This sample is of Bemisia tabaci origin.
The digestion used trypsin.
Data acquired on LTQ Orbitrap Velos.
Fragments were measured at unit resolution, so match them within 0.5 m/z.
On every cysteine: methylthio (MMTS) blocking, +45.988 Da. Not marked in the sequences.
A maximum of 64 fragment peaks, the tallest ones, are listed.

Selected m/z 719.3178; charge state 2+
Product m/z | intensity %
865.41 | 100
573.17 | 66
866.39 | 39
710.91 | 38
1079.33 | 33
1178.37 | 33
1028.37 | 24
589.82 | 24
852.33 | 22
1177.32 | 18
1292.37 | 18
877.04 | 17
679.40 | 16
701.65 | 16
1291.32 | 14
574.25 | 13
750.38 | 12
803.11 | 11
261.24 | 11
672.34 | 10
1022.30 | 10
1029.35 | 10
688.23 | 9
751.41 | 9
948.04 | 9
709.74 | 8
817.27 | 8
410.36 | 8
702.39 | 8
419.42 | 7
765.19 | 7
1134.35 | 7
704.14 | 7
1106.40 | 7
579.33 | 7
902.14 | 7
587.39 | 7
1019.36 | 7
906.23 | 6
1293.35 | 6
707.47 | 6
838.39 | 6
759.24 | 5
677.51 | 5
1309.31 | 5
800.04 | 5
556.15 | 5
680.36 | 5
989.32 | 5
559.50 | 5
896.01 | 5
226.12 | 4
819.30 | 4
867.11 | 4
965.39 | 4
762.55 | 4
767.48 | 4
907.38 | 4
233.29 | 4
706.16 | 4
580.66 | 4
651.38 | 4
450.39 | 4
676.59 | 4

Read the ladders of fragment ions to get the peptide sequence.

Precursor record: m/z 719.3178 | charge 2+ | neutral mass 1436.621 Da.

Take water plus a proton (19.018) as the start and read the y series from the C-terminus:
y2 261.24: +242.22 = possibly E + L/I, or K/Q + N
y4 573.17: +311.93 = possibly C(+45.99) + Y, or R + R
y5 688.23: +115.06 = D
y6 759.24: +71.01 = A
y7 906.23: +146.99 = F
y8 1019.36: +113.13 = L/I
y9 1134.35: +114.99 = D
Interval from the last y ion to the full peptide (MH+): 303.28 = possibly F + R, or M(+15.99) + R

Take a proton (1.007) as the start and read the b series from the N-terminus:
b(n) 679.40: +678.39 = a gap, left open
b(n) 750.38: +70.98 = A
b(n) 865.41: +115.03 = D
b(n) 1028.37: +162.96 = Y
b(n) 1177.32: +148.95 = C(+45.99)
b(n) 1291.32: +114.00 = N
End of the b ladder to MH+ - H2O: 128.30 = K/Q

These steps get as far as (303.28 Da)DLFADYCN(K/Q), leaving the gaps open. I and L are not distinguished.

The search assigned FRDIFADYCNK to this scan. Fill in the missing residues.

FR weighs 303.170, for the gap of 303.28.
Whole peptide: calculated 1436.622 Da, measured 1436.621.

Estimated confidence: 99%
Fragment annotation: 261.24: y2 | 556.15: y4-NH3 | 573.17: y4 | 574.25: y4 isotope | 651.38: a5 | 679.40: b5 | 680.36: b5 isotope | 688.23: y5 | 750.38: b6 | 759.24: y6 | 865.41: b7 | 866.39: b7 isotope | 906.23: y7 | 907.38: y7 isotope | 1019.36: y8 | 1028.37: b8 | 1029.35: b8 isotope | 1134.35: y9 | 1177.32: b9 | 1291.32: b10